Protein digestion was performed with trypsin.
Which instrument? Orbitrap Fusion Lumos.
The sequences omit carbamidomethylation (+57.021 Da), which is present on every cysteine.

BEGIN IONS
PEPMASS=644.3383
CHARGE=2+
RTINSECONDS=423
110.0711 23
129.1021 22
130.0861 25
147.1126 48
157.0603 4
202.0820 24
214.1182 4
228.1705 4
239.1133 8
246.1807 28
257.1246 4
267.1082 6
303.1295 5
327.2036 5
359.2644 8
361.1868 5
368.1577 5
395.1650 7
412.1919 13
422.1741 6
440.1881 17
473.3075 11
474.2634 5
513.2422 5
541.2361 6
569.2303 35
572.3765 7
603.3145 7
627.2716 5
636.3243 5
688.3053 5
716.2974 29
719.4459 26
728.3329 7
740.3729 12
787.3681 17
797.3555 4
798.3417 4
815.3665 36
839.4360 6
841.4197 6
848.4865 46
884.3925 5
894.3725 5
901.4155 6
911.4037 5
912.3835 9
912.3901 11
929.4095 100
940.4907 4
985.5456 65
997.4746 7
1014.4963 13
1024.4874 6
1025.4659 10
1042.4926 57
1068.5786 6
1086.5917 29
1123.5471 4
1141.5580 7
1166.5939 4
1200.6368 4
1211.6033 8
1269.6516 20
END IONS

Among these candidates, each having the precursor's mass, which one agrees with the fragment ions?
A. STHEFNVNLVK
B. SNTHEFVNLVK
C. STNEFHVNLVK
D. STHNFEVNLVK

Answer: B

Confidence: 0.99
Fragment assignments:
- 929.4095: b8
- 985.5456: y8
- 1042.4926: b9
- 147.1126: y1
- 848.4865: y7
- 815.3665: b7
- 569.2303: b5
- 1086.5917: y9
- 716.2974: b6
- 246.1807: y2
- 719.4459: y6
- 130.0861: y1-NH3
- 202.0820: b2
- 110.0711: Imm-H
- 129.1021: y1-H2O
- 440.1881: b4
- 787.3681: a7
- 1014.4963: a9
- 412.1919: a4
- 473.3075: y4
- 1025.4659: b9-NH3
- 912.3835: b8-NH3
- 239.1133: int. TH
- 359.2644: y3
- 572.3765: y5
- 1141.5580: b10
- 422.1741: b4-H2O
- 541.2361: a5
- 901.4155: a8
- 1068.5786: y9-H2O
- 1024.4874: b9-H2O
- 267.1082: int. HE
- 361.1868: int. FVN
- 911.4037: b8-H2O
- 327.2036: int. VNL
- 513.2422: b9-NH3^2
- 688.3053: a6
- 368.1577: int. THE
- 303.1295: b3
- 228.1705: y2-H2O
- 797.3555: b7-H2O
- 798.3417: b7-NH3
- 1200.6368: y10
- 214.1182: int. VN
- 1123.5471: b10-H2O